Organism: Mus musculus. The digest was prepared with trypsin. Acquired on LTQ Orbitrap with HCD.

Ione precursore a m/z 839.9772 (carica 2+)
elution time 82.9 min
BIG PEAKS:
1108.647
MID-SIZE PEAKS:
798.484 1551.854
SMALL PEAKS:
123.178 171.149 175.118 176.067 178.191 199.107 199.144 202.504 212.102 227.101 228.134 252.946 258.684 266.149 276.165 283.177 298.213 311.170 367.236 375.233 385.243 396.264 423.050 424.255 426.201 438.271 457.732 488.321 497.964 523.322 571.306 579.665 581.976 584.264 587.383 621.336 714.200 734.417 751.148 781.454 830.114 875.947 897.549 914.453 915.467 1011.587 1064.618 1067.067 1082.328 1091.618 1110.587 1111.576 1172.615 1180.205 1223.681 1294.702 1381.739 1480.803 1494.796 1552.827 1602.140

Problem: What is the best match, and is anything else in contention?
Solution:
  [Dimethyl]-VAVSADPNVPNVIVTR	fairly high, 90%

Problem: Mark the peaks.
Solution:
| m/z | ion |
|---|---|
| 175.118 | y1 |
| 276.165 | y2 |
| 375.233 | y3 |
| 488.321 | y4 |
| 587.383 | y5 |
| 798.484 | y7 |
| 897.549 | y8 |
| 1011.587 | y9 |
| 1108.647 | y10 |
| 1223.681 | y11 |
| 1294.702 | y12 |
| 1381.739 | y13 |
| 1480.803 | y14 |
| 1551.854 | y15 |
| 199.144 | b2 |
| 298.213 | b3 |
| 385.243 | b4 |
| 571.306 | b6 |
| 781.454 | y7-NH3 |
| 1091.618 | y10-NH3 |
| 367.236 | b4-H2O |
| 438.271 | b5-H2O |
| 171.149 | a2 |
| 212.102 | PN internal |
| 311.170 | PNV internal |
| 424.255 | PNVI internal |
| 523.322 | PNVIV internal |
| 621.336 | PNVPNV internal |

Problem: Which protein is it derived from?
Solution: Rho GDP-dissociation inhibitor 1 (Arhgdia, Q99PT1), residues 59 to 74.

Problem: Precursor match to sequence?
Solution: Computed m/z 839.9780, giving -0.9 ppm error.

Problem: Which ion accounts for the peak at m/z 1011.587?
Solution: The peak at m/z 1011.587 comes from y9, that is, the last 9 residues (NVPNVIVTR), charge 1+.